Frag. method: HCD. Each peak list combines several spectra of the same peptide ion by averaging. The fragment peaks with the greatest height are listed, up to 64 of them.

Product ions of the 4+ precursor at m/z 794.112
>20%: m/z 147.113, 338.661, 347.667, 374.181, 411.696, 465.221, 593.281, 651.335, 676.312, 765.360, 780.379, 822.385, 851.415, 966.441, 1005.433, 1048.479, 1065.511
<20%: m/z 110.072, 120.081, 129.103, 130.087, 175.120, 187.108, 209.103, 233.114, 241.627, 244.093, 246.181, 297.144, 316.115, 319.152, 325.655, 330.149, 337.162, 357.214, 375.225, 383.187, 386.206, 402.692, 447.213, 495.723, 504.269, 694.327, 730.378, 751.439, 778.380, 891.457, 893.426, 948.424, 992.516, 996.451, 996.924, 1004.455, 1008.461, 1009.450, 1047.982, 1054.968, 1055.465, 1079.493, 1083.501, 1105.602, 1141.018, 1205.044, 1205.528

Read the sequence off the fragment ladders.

At charge 4+, a precursor m/z of 794.112 gives a neutral mass of 3172.419 Da.

The y series is read from the C-terminus and starts from water plus a proton (19.018):
y1 147.113: +128.095 = K
y2 246.181: +99.068 = V
y3 375.225: +129.044 = E
y4 504.269: +129.044 = E
y5 651.335: +147.066 = F
y6 780.379: +129.044 = E
y7 851.415: +71.036 = A
y8 966.441: +115.026 = D
y9 1065.511: +99.070 = V
MH+ exceeds the last y ion by 2107.92, corresponding to a gap of unknown composition

Reading the b ions from the N-terminus, with a proton (1.007) as the start:
b2 209.103: +208.096 = a mass that would fit A + H
b3 337.162: +128.059 = Q
b4 465.221: +128.059 = Q
b5 593.281: +128.060 = Q
b6 694.327: +101.046 = T
b7 765.360: +71.033 = A
b8 822.385: +57.025 = G
b9 893.426: +71.041 = A
b10 1008.461: +115.035 = D
b11 1079.493: +71.032 = A

Joining the ladders at b 1079.493 and y 1065.511: 1029.43 = a gap of unknown composition

From these steps alone: [208.096 Da]QQQTAGADA[1029.43 Da]VDAEFEEVK.

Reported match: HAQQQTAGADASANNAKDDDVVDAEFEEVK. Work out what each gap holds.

Gap 208.096 -> HA (208.096)
Gap 1029.43 -> SANNAKDDDV (1029.436)
The whole peptide comes to 3172.418 Da, against 3172.419 measured.

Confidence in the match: 0.99
Peak labels: 110.072 -> immonium H, 120.081 -> immonium F, 129.103 -> y1-18, 130.087 -> y1-17, 147.113 -> y1, 209.103 -> b2, 233.114 -> b4^2+, 244.093 -> int. GAD, 246.181 -> y2, 297.144 -> b5^2+, 316.115 -> int. DAE, 319.152 -> b3-18, 337.162 -> b3, 338.661 -> b6-18^2+, 347.667 -> b6^2+, 357.214 -> y3-18, 374.181 -> b7-18^2+, 375.225 -> y3, 383.187 -> b7^2+, 402.692 -> b8-18^2+, 411.696 -> b8^2+, 447.213 -> b9^2+, 465.221 -> b4, 495.723 -> b10-18^2+, 504.269 -> y4, 593.281 -> b5, 651.335 -> y5, 676.312 -> b14^2+, 694.327 -> b6, 765.360 -> b7, 780.379 -> y6, 822.385 -> b8, 851.415 -> y7, 893.426 -> b9, 948.424 -> y8-18, 966.441 -> y8, 996.924 -> b20-17^2+, 1004.455 -> y18^2+, 1005.433 -> b20^2+, 1008.461 -> b10, 1009.450 -> b10 isotope, 1047.982 -> y19^2+, 1048.479 -> y9-17, 1054.968 -> b21^2+, 1055.465 -> b21^2+ isotope, 1065.511 -> y9, 1079.493 -> b11, 1083.501 -> y20^2+, 1141.018 -> y21^2+, 1205.044 -> y23^2+, 1205.528 -> y23^2+ isotope